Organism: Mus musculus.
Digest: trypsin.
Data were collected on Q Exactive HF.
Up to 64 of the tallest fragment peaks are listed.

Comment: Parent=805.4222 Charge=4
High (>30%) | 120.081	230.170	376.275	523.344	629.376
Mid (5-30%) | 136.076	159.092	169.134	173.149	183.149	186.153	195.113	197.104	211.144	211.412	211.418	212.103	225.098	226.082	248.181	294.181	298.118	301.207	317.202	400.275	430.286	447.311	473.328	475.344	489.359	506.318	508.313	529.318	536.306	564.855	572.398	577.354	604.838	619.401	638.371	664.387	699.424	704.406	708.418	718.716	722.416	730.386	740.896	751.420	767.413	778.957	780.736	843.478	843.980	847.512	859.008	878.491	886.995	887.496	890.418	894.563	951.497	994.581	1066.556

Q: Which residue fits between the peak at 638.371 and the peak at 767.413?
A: The distance between the peaks is 129.042, which fits the residue mass of glutamate (E), 129.043.

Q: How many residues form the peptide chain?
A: Residues: 21.

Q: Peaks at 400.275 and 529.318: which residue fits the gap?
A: The observed gap, 129.043, agrees with the residue mass of glutamate (E), 129.043.

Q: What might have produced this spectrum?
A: [TMT6plex]-AVEEK[TMT6plex]IEWLESHQDADIEDFK[TMT6plex] (prob. 90%)

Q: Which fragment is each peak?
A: {"120.081": "imm F", "159.092": "imm W", "197.104": "int SH-CO", "225.098": "int SH", "230.170": "intact tag", "301.207": "b1+", "376.275": "y1+", "400.275": "b2+", "506.318": "y2-NH3+", "508.313": "b5++", "523.344": "y2+", "529.318": "b3+", "564.855": "b6++", "629.376": "b7++", "638.371": "y3+", "722.416": "b8++", "767.413": "y4+", "778.957": "b9++", "843.478": "b10++", "843.980": "b10++ isotope", "886.995": "b11++", "887.496": "b11++ isotope", "1066.556": "y7+"}

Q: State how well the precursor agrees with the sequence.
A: Error in ppm: -4.8 (calculated m/z 805.4261).

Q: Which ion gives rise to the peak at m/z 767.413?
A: m/z 767.413 is assigned as y4+, that is, the last 4 residues (EDFK), charge 1+.

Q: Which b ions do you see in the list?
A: b1, b2, b3, b5, b6, b7, b8, b9, b10 and b11.